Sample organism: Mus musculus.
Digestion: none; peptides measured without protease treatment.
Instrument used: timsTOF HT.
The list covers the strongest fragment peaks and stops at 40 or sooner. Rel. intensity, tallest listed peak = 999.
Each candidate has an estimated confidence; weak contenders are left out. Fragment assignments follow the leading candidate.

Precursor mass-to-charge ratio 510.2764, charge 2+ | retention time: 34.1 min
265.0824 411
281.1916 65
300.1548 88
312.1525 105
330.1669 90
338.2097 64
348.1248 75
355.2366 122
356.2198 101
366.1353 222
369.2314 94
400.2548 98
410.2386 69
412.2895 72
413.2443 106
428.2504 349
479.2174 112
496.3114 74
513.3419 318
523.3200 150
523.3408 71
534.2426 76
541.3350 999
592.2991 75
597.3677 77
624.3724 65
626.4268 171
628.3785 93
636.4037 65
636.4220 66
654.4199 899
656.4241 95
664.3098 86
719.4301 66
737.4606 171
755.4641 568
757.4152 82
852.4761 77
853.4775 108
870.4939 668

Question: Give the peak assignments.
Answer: 265.0824 -> y_2, 300.1548 -> int. GLE, 330.1669 -> int. LTD, 338.2097 -> int. LEI-H2O, 348.1248 -> y_3-H2O, 356.2198 -> int. LEI, 366.1353 -> y_3, 369.2314 -> b_7-H2O++, 400.2548 -> a_4, 410.2386 -> b_4-H2O, 428.2504 -> b_4, 479.2174 -> y_4, 513.3419 -> a_5, 523.3200 -> b_5-H2O, 541.3350 -> b_5, 592.2991 -> y_5, 626.4268 -> a_6, 636.4037 -> b_6-H2O, 654.4199 -> b_6, 737.4606 -> b_7-H2O, 755.4641 -> b_7, 852.4761 -> b_8-H2O, 870.4939 -> b_8

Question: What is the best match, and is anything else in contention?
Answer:
* KGLEILTDM (confidence 99%)

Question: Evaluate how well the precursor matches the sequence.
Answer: By calculation the m/z is 510.2757, which means an error of +1.3 ppm.